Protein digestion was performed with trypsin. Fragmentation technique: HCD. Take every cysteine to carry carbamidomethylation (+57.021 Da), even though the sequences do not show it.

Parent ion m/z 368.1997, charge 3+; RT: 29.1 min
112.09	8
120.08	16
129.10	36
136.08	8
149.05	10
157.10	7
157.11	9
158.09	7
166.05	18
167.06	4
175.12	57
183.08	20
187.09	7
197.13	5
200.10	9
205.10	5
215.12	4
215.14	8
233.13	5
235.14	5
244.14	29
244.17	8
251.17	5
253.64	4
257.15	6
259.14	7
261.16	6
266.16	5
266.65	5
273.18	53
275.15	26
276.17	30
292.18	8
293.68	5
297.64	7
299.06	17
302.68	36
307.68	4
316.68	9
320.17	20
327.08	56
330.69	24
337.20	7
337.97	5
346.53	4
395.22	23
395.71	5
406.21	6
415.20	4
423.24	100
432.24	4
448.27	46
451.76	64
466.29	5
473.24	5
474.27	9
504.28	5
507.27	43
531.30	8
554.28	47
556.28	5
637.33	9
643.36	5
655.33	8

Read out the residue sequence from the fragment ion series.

The precursor has m/z 368.1997 and charge 3+, which gives a neutral mass of 1101.577 Da.

y ions, from the C-terminus, starting at water plus a proton (19.018):
y1 175.12: +156.10 = R
y2 276.17: +101.05 = T
y3 423.24: +147.07 = F
y4 554.28: +131.04 = M
y5 655.33: +101.05 = T
Subtract the last y ion from the whole peptide (MH+): 447.25 = residues not identified by this step

Reading from the N-terminal end, the b series starts at a proton (1.007):
b2 320.17: +319.16 = perhaps R + Y (order unknown)
b3 448.27: +128.10 = K

These steps get as far as <319.16>KTMFTR, leaving the gaps open.

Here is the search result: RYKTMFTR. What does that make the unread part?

RY weighs 319.164, for the gap of 319.16.
The whole peptide comes to 1101.575 Da, against 1101.577 measured.

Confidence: high
Fragment assignments: imm. R-NH3 at 112.09; imm. F at 120.08; imm. Y at 136.08; y1-H2O at 157.11; y1-NH3 at 158.09; y1 at 175.12; y2-NH3 at 259.14; b4-H2O²⁺ at 266.16; b4-NH3²⁺ at 266.65; y2 at 276.17; a2 at 292.18; b2 at 320.17; y3-NH3 at 406.21; y3 at 423.24; b3 at 448.27; b4-H2O at 531.30; y4 at 554.28; y5 at 655.33